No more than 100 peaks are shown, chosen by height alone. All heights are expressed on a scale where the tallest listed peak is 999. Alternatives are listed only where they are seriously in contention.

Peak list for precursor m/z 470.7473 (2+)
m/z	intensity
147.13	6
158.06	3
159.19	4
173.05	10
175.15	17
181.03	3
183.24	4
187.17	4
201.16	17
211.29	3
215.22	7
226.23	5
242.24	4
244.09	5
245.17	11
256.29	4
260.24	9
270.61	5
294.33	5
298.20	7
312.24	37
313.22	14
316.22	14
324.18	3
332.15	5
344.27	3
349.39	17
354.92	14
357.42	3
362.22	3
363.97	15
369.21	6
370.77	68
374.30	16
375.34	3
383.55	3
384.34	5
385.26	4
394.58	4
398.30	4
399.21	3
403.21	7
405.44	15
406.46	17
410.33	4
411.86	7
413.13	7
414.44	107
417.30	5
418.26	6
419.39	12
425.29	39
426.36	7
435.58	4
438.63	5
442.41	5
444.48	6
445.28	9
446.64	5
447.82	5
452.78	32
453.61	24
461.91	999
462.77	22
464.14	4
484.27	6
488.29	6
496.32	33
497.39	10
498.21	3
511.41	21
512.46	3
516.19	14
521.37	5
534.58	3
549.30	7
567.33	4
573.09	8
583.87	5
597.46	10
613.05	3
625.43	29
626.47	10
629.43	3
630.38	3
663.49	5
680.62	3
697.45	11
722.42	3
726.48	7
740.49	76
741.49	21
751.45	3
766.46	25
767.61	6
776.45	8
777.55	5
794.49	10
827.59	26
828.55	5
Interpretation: LSDEALHR 99%
PTMs: none
Formula: C39H65N13O14
Matched intensity: 70%
Cleavages seen: 7 of 7
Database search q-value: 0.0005
From protein: Methyltransferase (Tb11.02.2710, Q385R2)
Protein positions: 696-703
Species: Trypanosoma brucei
Precursor neutral mass: 939.480 Da
Labelled peaks:
y2+ 312.24
y6++ 370.77
y7++ 414.44
y3+ 425.29
y3+ isotope 426.36
prec-H2O++ 461.91
y4+ 496.32
y4+ isotope 497.39
y5+ 625.43
y5+ isotope 626.47
y6+ 740.49
y6+ isotope 741.49
b7+ 766.46
b7+ isotope 767.61
y7+ 827.59
y7+ isotope 828.55

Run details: The sample was obtained from Trypanosoma brucei brucei TREU927. Recorded for this sample: strain: TREU927; material: affinity-purified mitoribosomal small subunit assembly intermediate. Proteins were subjected to digestion with trypsin. Data were collected on LTQ Orbitrap Elite. Expect fragment mass errors of up to 0.5 m/z.